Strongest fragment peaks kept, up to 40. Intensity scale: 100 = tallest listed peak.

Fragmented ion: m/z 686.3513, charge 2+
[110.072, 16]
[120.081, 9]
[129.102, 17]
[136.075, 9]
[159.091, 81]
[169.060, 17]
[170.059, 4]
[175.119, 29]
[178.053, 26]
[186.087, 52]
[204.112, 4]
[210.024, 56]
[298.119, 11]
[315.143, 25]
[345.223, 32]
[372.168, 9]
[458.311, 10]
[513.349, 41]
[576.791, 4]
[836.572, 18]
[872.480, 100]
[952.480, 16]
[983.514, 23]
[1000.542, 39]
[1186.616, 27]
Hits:
1. GQWQGEEVIGLR (confidence 75%)
2. GQWQGEEVLGLR (confidence 25%)
The sequence fits with Ile and with Leu.
Measured neutral mass: 1370.688 Da
Fragment ions under the best match: 159.091: Imm-W, 169.060: b2-NH3+, 175.119: y1+, 186.087: b2+, 315.143: internal QW, 345.223: y3+, 372.168: b3+, 458.311: y4+, 872.480: y8+, 983.514: y9-NH3+, 1000.542: y9+, 1186.616: y10+

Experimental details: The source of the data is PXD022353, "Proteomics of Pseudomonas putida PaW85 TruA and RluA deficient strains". This one is from Pseudomonas putida KT2440. Conditions of this sample: strain: PaW85 (KT2440 isogenic); material: whole cells; genotype: truA deletion; medium: M9 glucose + casamino acids; time: mid-log phase. Digestion enzyme: trypsin. Mass spectrometer: LTQ Orbitrap XL.